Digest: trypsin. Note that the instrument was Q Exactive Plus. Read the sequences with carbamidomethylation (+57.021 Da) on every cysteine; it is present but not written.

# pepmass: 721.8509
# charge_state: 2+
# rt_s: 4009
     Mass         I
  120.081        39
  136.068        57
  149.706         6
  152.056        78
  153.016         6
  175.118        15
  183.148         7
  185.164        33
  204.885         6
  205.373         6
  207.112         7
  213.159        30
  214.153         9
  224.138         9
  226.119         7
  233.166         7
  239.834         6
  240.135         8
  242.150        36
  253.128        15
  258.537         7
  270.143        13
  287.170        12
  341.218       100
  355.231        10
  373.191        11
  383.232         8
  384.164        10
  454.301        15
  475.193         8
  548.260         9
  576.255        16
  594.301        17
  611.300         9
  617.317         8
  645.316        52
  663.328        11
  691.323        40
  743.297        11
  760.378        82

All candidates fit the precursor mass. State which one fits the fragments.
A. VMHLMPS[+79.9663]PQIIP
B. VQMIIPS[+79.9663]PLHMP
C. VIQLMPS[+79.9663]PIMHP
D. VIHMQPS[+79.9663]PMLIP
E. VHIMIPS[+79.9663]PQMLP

Option C. The b and y ion matches total 0 for A, 2 for B, 6 for C, 1 for D and 0 for E.

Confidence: very high, 99%
Matched peaks:
  341.22 b3
  760.38 y7-H3PO4
  185.16 a2
  213.16 b2
  594.30 y5
  454.30 b4
  253.13 y2
  373.19 QLM internal
  663.33 y6-H3PO4
  743.30 y6-H2O
  384.16 y3
  355.23 IQL internal
  475.19 PS[+79.9663]PI internal